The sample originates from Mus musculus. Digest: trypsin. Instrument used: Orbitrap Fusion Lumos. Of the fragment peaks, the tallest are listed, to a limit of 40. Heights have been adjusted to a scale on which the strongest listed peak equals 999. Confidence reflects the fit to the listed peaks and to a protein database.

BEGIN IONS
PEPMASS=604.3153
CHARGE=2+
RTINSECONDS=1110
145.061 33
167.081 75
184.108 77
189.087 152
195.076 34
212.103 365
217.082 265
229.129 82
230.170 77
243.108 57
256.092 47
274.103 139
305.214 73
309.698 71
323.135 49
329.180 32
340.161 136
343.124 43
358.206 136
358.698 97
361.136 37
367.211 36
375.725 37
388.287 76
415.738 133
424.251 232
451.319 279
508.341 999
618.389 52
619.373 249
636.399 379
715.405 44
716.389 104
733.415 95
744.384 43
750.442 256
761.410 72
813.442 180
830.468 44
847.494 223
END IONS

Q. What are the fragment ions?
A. 508.34: y2, 636.40: y3, 212.10: int. PN, 451.32: y1, 217.08: b2, 750.44: y4, 619.37: y3-NH3, 424.25: y5 2+, 847.49: y5, 189.09: a2, 274.10: b3, 340.16: int. PNQ, 415.74: y5-NH3 2+, 733.42: y4-NH3, 184.11: int. PN-CO, 305.21: tag ion, 243.11: int. NQ, 618.39: y3-H2O, 256.09: b3-H2O, 830.47: y5-NH3, 343.12: b4-H2O, 375.73: y4 2+, 361.14: b4, 367.21: y4-NH3 2+, 145.06: int. GS

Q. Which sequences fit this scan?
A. SEGSPNQGK[TMTpro], confident

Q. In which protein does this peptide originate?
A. Ribosome-binding protein 1 (Rrbp1, Q99PL5), residues 763 to 771.

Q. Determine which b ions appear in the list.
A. b2, b3 and b4.

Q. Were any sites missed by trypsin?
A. None present.